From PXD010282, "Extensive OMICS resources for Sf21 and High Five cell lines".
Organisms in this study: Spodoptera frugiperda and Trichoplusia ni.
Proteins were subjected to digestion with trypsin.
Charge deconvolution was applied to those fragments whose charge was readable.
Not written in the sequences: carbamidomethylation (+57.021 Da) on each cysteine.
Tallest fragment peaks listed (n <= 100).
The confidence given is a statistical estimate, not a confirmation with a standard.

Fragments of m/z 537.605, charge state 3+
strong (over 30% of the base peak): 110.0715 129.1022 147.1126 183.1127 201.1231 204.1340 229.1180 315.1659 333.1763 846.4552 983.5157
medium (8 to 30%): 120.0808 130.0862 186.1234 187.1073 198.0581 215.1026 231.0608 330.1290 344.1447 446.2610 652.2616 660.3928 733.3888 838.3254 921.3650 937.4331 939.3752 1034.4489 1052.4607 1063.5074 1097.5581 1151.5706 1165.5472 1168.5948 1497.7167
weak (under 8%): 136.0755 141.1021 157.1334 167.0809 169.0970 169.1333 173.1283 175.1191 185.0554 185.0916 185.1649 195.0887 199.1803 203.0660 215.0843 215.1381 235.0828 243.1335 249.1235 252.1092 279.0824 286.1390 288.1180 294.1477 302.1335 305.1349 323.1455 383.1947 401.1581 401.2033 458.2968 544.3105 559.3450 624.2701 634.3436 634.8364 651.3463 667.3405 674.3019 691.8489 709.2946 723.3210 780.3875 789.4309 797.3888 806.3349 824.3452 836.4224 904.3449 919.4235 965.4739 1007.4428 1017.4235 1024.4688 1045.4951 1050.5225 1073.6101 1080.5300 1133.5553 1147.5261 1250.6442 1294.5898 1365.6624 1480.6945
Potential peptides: {"IDDVANHGETLIEGK": "very strong, 99%"}
Modified residues: none; Matched intensity: 70%; Bonds covered: 14 of 14; Measured neutral mass: 1609.793 Da; Stretches of unproven order: none
Peak labels: imm H (110.0715), y1-H2O (129.1022), y1-NH3 (130.0862), y1 (147.1126), y2-H2O (186.1234), y2-NH3 (187.1073), int(HG) (195.0887), a2 (201.1231), int(DD-CO) (203.0660), y2 (204.1340), int(DV) (215.1026), int(TL) (215.1381), b2 (229.1180), int(DD) (231.0608), int(IE) (243.1335), int(NH) (252.1092), int(DVA) (286.1390), int(GET) (288.1180), y3-H2O (315.1659), int(ANH) (323.1455), int(DDV) (330.1290), y3 (333.1763), b3 (344.1447), int(GETL) (401.2033), y4 (446.2610), y5 (559.3450), y6 (660.3928), y13 2+ (691.8489), y7 (789.4309), y8 (846.4552), y9 (983.5157), a10 (1024.4688), b10-H2O (1034.4489), b10 (1052.4607), y10-NH3 (1080.5300), y10 (1097.5581), b11-H2O (1147.5261), y11-NH3 (1151.5706), b11 (1165.5472), y11 (1168.5948), y12-NH3 (1250.6442), y13-NH3 (1365.6624), y14-NH3 (1480.6945), y14 (1497.7167)